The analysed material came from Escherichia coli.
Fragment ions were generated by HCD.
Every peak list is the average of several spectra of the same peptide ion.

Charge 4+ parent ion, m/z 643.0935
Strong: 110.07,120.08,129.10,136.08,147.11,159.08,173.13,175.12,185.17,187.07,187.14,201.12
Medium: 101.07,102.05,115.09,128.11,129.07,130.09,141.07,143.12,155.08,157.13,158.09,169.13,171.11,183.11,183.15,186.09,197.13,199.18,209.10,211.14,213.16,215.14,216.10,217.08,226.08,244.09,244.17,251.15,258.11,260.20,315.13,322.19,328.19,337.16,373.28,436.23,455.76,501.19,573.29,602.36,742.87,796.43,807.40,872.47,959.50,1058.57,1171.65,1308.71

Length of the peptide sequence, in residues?
Its length is 25 residues.

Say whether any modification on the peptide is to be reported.
The answer is no.

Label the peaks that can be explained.
ion	m/z
y1 +K	147.11
y2 +L	260.20
y3 +L	373.28
y3(2+)	187.14
y6 +GGD	602.36
y8 +GH	796.43
y9 +Y	959.50
y10 +V	1058.57
y11 +L	1171.65
y12 +H	1308.71
y17(2+)	872.47
b2 +VI	213.16
b3 +D	328.19
y1-H2O	129.10
y1-NH3	130.09
a2	185.17
int(GA-CO)	101.07
int(GA)	129.07
int(LG-CO)	143.12
int(AN-CO)	158.09
int(DA-CO)	159.08
int(LG)	171.11
int(AN)	186.09
int(DA)	187.07
int(AH)	209.10
int(NE-CO)	216.10
int(NE-H2O)	226.08
int(NE)	244.09
int(HL)	251.15
int(DAA)	258.11
int(ANE)	315.13
int(GAAH)	337.16
imm(E)	102.05
imm(H)	110.07
imm(Y)	136.08

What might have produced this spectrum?
* VIDAANELGAAHVHLVYGHGGDLLK	very strong

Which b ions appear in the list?
b2 and b3.